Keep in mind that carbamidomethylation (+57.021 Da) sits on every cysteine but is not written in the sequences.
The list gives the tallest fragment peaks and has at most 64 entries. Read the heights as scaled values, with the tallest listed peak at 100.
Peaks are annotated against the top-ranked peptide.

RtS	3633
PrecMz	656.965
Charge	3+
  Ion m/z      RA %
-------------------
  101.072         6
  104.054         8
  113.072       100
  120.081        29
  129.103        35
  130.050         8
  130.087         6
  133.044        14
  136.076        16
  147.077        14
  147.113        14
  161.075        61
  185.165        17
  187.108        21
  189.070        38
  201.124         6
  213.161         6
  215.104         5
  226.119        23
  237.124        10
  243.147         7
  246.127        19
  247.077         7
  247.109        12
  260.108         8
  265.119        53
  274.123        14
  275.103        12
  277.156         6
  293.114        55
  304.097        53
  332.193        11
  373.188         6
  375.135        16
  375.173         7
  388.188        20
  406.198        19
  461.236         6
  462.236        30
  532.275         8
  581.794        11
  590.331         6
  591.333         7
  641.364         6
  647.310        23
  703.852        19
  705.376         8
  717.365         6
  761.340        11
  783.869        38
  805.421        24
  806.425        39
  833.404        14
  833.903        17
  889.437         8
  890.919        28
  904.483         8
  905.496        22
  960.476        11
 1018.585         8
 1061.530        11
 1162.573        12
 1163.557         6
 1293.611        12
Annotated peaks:
- 147.113: y1 +K
- 332.193: y3 +GQ
- 461.236: y4 +E
- 532.275: y5 +A
- 761.340: y7 +ND
- 889.437: y8 +K
- 960.476: y9 +A
- 1061.530: y10 +T
- 1162.573: y11 +T
- 581.794: y11++
- 1293.611: y12 +M
- 703.852: y13++ +I
- 783.869: y14++ +C
- 833.404: y15++ +V
- 890.919: y16++ +D
- 189.070: b2 +GM
- 304.097: b3 +D
- 129.103: y1-H2O
- 130.087: y1-NH3
- 161.075: a2
- 373.188: VCI internal
- 375.135: DVC internal
- 101.072: Imm-Q
- 104.054: Imm-M
- 133.044: Imm-C(cam)
- 833.903: y15++ isotope
Candidate peptides:
* GMDVCIMTTAKNDAEGQK, firm
Modifications: only the fixed ones; Chemical formula: C78H133N23O30S3; Theoretical neutral mass: 1967.8751 Da; From protein: Large ribosomal subunit protein uL5c (AXG93_3256s1100, A0A176VLP2); Position in protein: 235-252; Species: Marchantia polymorpha; Observed mass: 1967.873 Da; Stretches of unproven order: G1-M2, N12-D13, G16-Q17

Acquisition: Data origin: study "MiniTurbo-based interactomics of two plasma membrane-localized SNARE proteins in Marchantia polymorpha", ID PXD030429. In terms of species, the sample is from Marchantia polymorpha. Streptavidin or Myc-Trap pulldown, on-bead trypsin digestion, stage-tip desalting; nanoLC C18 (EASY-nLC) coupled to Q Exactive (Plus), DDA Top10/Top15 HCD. Proteins were cut into peptides with trypsin. Precursors were fragmented using HCD; instrument: Q Exactive.